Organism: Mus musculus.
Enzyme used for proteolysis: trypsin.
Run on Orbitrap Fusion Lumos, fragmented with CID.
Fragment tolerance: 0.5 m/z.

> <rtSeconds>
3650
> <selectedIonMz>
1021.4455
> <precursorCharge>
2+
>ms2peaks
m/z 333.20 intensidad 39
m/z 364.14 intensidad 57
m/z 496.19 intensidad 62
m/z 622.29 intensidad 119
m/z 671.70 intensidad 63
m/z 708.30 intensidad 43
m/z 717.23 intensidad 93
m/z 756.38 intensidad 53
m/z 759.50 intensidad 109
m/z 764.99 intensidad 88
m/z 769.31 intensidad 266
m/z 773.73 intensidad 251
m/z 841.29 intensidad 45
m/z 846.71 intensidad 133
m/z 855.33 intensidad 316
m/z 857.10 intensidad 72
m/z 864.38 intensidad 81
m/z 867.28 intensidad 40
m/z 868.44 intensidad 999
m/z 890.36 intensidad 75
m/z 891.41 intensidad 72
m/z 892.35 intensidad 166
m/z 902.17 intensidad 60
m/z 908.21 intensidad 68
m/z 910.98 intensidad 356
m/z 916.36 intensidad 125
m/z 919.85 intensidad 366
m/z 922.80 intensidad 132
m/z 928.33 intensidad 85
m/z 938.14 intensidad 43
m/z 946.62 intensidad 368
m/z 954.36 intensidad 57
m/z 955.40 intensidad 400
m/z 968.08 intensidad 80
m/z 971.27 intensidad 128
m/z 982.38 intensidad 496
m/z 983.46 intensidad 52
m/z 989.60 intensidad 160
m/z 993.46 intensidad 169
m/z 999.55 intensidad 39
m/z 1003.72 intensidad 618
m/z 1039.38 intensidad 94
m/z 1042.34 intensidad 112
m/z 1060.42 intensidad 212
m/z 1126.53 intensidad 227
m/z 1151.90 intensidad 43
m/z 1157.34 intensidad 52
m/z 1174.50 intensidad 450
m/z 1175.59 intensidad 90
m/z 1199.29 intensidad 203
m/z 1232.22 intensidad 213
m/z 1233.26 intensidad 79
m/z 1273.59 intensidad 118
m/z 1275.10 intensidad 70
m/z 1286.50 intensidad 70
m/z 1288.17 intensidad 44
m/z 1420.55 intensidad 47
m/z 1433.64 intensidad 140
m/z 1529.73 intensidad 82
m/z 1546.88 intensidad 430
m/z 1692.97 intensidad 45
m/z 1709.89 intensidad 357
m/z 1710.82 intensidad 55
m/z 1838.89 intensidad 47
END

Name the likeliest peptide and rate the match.
[+229.1629]-DYNFVNGSC[+57.0215]M[+15.9949]LYEAN, 99%

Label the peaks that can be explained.
333.20: y3, 496.19: y4, 756.38: y6, 916.36: y7, 1060.42: y9, 1174.50: y10, 1273.59: y11, 1420.55: y12, 622.29: b3, 769.31: b4, 868.44: b5, 982.38: b6, 1039.38: b7, 1126.53: b8, 1286.50: b9, 1433.64: b10, 1546.88: b11, 1709.89: b12, 1838.89: b13, 1042.34: y9-H2O, 1529.73: b11-NH3, 954.36: a6, 983.46: b6 isotope, 1175.59: y10 isotope, 1710.82: b12 isotope